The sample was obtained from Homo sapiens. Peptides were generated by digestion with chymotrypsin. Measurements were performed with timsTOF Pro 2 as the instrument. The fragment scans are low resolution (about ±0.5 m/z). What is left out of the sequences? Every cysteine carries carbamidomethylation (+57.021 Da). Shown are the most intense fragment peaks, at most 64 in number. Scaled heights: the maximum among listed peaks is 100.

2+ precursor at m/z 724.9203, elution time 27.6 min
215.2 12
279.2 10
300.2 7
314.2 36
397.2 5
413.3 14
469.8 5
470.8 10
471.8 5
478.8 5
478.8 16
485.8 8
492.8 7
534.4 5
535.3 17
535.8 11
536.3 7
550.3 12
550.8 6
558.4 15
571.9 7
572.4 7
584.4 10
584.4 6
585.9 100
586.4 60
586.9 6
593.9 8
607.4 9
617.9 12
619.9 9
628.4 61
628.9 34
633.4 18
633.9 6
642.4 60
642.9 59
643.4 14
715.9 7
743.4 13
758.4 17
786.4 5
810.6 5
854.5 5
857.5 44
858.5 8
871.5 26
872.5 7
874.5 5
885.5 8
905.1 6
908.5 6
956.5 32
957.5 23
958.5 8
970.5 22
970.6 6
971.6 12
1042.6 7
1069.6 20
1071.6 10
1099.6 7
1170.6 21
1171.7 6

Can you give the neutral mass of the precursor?
Result 1447.826 Da; calc: (m/z − 1.00728) × 2.

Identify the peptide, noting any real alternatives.
TLVVKKSDVEAIF (prob. 99%)

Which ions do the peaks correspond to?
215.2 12 b2+
279.2 10 y2+
300.2 7 ?
314.2 36 b3+
397.2 5 ?
413.3 14 b4+
469.8 5 ?
470.8 10 ?
471.8 5 ?
478.8 5 ?
478.8 16 ?
485.8 8 b9++
492.8 7 ?
534.4 5 ?
535.3 17 ?
535.8 11 ?
536.3 7 ?
550.3 12 b10++
550.8 6 ?
558.4 15 ?
571.9 7 ?
572.4 7 ?
584.4 10 ?
584.4 6 ?
585.9 100 b11++
586.4 60 ?
586.9 6 ?
593.9 8 ?
607.4 9 ?
617.9 12 y11++
619.9 9 ?
628.4 61 ?
628.9 34 ?
633.4 18 ?
633.9 6 ?
642.4 60 b12++
642.9 59 ?
643.4 14 ?
715.9 7 parent-H2O++
743.4 13 ?
758.4 17 ?
786.4 5 ?
810.6 5 ?
854.5 5 b8-NH3+
857.5 44 ?
858.5 8 ?
871.5 26 b8+
872.5 7 b8+ isotope
874.5 5 ?
885.5 8 ?
905.1 6 ?
908.5 6 y8+
956.5 32 ?
957.5 23 ?
958.5 8 ?
970.5 22 b9+
970.6 6 ?
971.6 12 ?
1042.6 7 ?
1069.6 20 ?
1071.6 10 a10+
1099.6 7 b10+
1170.6 21 b11+
1171.7 6 b11+ isotope

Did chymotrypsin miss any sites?
The chain stayed uncut after L2, which makes 1.

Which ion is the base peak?
m/z 585.9 represents b11++, namely the first 11 residues (TLVVKKSDVEA), charge 2+.